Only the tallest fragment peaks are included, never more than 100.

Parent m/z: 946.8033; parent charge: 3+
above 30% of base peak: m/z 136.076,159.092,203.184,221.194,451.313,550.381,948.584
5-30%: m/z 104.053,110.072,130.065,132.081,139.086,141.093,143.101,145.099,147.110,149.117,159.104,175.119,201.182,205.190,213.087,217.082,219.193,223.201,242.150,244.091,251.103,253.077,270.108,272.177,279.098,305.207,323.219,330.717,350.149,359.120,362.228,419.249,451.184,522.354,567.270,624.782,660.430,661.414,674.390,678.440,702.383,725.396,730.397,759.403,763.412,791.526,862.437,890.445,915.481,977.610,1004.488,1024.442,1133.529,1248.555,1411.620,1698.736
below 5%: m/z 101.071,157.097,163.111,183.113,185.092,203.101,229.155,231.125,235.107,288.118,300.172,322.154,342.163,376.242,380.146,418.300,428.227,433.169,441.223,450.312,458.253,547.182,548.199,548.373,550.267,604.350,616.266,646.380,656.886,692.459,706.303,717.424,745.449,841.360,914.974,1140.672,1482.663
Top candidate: [iTRAQ8plex]-GGPWGMNEDYATDYWLQVK[iTRAQ8plex] (0.99)
Modifications: an iTRAQ 8-plex tag on the N-terminus and an iTRAQ 8-plex tag on K19
Calculated monoisotopic mass: 2837.3944 Da
Mass error: -2.2 ppm
Explained intensity: 56%
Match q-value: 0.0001
Protein match: lysozyme (C7M84_005192, Q20AT0)
Organism: Penaeus vannamei
Precursor neutral mass: 2837.388 Da
Cleavage: one end was not made by the enzyme
Order not shown by the fragments: P3-W4, T12-D13
Explained peaks: y1 = 451.313; Imm-Y = 136.076; Imm-W = 159.092; y2 = 550.381; b9 = 1248.555; y4 = 791.526; y3 = 678.440; b4 = 702.383; b6 = 890.445; y3-17 = 661.414; b1 = 362.228; b5 = 759.403; b2 = 419.249; y5 = 977.610; int. NED = 359.120; b7 = 1004.488; int. ATD-18 = 270.108; int. YW = 350.149; b10 = 1411.620; int. NE = 244.091; y3-18 = 660.430; b8 = 1133.529; int. DY-28 = 251.103; int. WL-28 = 272.177; int. LQ = 242.150; a4 = 674.390; Imm-M = 104.053; int. TD = 217.082; int. DY = 279.098; b13 = 1698.736; int. TDY = 380.146; int. YW-28 = 322.154; int. WL = 300.172; b11 = 1482.663; Imm-Q = 101.071; int. YA = 235.107; y6 = 1140.672; int. WLQ = 428.227; int. ATD = 288.118

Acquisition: In terms of species, the sample is from Penaeus vannamei. Experimental condition: material: hepatopancreas; treatment: white spot syndrome virus infection; time: 12 h post infection. Peptides were produced with trypsin as the protease. Measurements were performed with Q Exactive HF as the instrument.